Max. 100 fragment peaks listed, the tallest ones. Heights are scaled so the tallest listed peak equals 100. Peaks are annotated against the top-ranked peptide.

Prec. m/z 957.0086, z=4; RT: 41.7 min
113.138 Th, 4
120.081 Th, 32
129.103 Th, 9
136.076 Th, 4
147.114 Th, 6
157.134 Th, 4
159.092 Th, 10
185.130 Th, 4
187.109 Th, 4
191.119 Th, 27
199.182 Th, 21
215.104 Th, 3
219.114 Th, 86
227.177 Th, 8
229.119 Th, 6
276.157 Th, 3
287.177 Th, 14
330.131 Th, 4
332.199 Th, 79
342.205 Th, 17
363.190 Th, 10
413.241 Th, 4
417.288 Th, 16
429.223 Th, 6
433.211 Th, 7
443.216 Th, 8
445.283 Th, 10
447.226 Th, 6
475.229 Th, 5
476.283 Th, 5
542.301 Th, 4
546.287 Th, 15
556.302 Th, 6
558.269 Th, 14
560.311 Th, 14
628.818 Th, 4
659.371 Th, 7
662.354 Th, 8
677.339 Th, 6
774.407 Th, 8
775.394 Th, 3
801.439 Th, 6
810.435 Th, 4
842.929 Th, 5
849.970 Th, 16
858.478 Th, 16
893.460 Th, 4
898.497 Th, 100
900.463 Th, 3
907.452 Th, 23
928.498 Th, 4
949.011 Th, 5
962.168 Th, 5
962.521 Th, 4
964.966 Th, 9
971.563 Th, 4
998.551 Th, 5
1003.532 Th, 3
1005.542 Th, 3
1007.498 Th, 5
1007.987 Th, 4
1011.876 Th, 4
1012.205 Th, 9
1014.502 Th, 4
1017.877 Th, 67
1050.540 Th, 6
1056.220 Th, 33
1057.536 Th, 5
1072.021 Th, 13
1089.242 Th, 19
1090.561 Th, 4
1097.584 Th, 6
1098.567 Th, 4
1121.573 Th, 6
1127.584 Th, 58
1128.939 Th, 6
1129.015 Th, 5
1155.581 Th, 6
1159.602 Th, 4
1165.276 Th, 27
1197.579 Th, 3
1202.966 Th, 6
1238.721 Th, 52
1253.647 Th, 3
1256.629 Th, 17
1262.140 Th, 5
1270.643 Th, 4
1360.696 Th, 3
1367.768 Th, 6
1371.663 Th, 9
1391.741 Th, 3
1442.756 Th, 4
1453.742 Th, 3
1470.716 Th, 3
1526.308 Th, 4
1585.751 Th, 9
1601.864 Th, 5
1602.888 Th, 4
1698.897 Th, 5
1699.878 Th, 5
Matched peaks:
147.114  y1
276.157  y2
363.190  y3
662.354  y5
858.478  y7
971.563  y8
1238.721  y11
1367.768  y12
1601.864  y14
801.439  y14²⁺
849.970  y15²⁺
898.497  y16²⁺
998.551  y18²⁺
1391.741  y26²⁺
1526.308  y29²⁺
1017.877  y29³⁺
1056.220  y30³⁺
1089.242  y31³⁺
1127.584  y32³⁺
1165.276  y33³⁺
1202.966  y34³⁺
219.114  b2
332.199  b3
445.283  b4
560.311  b5
774.407  b7
129.103  y1-H2O
542.301  b5-H2O
191.119  a2
417.288  a4
157.134  int(AL-CO)
185.130  int(AL)
187.109  int(SV)
199.182  int(LI-CO)
215.104  int(DV)
227.177  int(LI)
229.119  int(ID)
330.131  int(DVD)
342.205  int(LID)
413.241  int(ALID)
429.223  int(TGRN)
443.216  int(IDVD)
558.269  int(PPPHE)
120.081  imm(F)
159.092  imm(W)
Possible identities:
1. FALIDVDPATGSVTGRNDVTPPPHEPGLLPVWLSEK	firm
Formula: C174H270N44O53 | Cleavages seen: 19 of 35 | Protein match: Iron-sulfur cluster carrier protein (DVU_2109, Q72A88) | Position in protein: 397-432 | Protein's organism: Nitratidesulfovibrio vulgaris | Precursor neutral mass: 3824.005 Da | Residues whose order the peaks leave open: F1-A2, P8-T10, G11-D18, V19-T20, P23-H24, P26-L28, P30-V31, W32-L33

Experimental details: Organisms in this study: Nitratidesulfovibrio vulgaris str. Hildenborough and Methanococcus maripaludis S2. The study examines how membrane proteins change when the methanogenic archaeon Methanococcus maripaludis grows in syntrophic coculture with the bacterium Desulfovibrio vulgaris. Monocultures of each partner and cocultures were grown anaerobically in CCMA medium to stationary phase, in 5 biological replicates each, and analysed by label-free proteomics. Experimental condition: material: whole cells; medium: CCMA medium, anaerobic, 37 °C; time: stationary phase. Protease: trypsin. Fragmentation: HCD; instrument: Orbitrap Exploris 480.